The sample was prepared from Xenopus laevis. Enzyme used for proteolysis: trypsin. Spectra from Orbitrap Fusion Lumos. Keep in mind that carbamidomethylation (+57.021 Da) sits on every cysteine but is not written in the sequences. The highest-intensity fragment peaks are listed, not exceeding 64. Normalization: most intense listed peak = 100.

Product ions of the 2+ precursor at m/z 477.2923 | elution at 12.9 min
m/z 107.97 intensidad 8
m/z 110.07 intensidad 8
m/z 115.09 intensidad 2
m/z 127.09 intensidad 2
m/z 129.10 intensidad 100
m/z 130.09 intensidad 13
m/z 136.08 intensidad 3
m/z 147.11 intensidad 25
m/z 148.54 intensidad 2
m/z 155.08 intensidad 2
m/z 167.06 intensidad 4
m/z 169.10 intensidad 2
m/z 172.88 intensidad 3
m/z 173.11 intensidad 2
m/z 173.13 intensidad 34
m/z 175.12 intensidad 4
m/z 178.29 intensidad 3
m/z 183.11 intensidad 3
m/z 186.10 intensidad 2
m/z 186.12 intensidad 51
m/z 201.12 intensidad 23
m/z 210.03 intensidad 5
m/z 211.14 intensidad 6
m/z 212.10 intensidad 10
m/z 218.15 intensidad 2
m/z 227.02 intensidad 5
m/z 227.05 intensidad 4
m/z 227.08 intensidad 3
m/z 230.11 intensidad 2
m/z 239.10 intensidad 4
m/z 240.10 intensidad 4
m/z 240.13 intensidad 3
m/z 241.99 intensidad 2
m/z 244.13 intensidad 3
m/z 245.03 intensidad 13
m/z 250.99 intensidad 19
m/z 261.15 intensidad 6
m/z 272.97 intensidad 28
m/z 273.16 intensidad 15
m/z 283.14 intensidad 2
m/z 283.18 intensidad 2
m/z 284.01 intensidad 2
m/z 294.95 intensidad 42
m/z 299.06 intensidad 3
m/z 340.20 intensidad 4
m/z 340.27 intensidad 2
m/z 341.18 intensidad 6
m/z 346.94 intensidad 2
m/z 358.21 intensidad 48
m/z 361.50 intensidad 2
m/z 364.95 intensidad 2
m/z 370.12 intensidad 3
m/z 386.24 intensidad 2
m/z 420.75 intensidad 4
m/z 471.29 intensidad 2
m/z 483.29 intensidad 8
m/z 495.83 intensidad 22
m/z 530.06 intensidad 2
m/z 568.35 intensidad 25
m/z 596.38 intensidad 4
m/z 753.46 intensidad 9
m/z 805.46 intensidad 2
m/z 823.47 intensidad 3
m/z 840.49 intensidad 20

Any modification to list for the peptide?
Modifications to report: none.

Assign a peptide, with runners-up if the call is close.
ISGKPLPNK - 99%

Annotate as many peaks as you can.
{"129.10": "y1-H2O", "130.09": "y1-NH3", "147.11": "y1", "173.13": "a2", "183.11": "b2-H2O", "201.12": "b2", "240.13": "b3-H2O", "244.13": "y2-NH3", "261.15": "y2", "273.16": "internal SGK", "283.18": "internal GKP", "340.20": "y3-H2O", "341.18": "y3-NH3", "358.21": "y3", "386.24": "b4", "420.75": "y8^2", "471.29": "y4", "483.29": "b5", "568.35": "y5", "596.38": "b6", "753.46": "y7", "823.47": "y8-NH3", "840.49": "y8"}

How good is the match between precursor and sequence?
m/z calculated: 477.2926. Resulting error: -0.5 ppm.

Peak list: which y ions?
y1, y2, y3, y4, y5, y7 and y8.

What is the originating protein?
Bromodomain adjacent to zinc finger domain protein 1A (baz1a.S, A0A1L8EZM3), residues 271 to 279.

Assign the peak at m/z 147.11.
You are looking at y1 at m/z 147.11, which corresponds to the last residue (K), charge 1+.